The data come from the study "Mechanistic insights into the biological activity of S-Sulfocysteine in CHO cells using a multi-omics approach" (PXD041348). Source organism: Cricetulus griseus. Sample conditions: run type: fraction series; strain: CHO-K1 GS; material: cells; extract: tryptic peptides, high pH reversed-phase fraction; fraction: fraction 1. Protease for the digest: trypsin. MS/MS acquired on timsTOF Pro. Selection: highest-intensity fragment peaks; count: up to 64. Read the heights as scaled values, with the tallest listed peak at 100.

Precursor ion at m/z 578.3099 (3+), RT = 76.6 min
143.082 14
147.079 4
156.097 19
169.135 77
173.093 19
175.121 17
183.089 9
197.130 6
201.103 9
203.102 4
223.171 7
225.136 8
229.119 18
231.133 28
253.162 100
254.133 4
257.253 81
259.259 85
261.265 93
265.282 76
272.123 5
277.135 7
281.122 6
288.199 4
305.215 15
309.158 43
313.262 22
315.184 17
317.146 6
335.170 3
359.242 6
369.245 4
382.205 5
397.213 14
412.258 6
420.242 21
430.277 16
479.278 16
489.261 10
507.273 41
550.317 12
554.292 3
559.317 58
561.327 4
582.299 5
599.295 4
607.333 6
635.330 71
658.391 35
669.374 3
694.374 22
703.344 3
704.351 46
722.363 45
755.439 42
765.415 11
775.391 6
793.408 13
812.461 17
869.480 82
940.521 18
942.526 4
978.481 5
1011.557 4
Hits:
1. (+304.21)-DSAGSAAGGPVEAAIR (almost certain, 99%)
Modifications: a TMTpro tag on the N-terminus | Elemental formula: C66[13C]7H122N20[15N]2O26 | Calculated mass: 1731.9076 Da | Error: +0.1 ppm | Intensity explained: 42% | Cleavages seen: 14 of 15 | Measured neutral mass: 1731.908 Da
Fragment matches:
* 175.12 = y1
* 272.12 = internal EAA
* 288.20 = y2
* 305.22 = intact tag
* 359.24 = y3
* 420.24 = b1
* 430.28 = y4
* 479.28 = a2
* 489.26 = b2-H2O
* 507.27 = b2
* 550.32 = a3
* 559.32 = y5
* 607.33 = a4
* 635.33 = b4
* 658.39 = y6
* 704.35 = b5-H2O
* 722.36 = b5
* 755.44 = y7
* 775.39 = b6-H2O
* 793.41 = b6
* 812.46 = y8
* 869.48 = y9
* 940.52 = y10
* 978.48 = b9
* 1011.56 = y11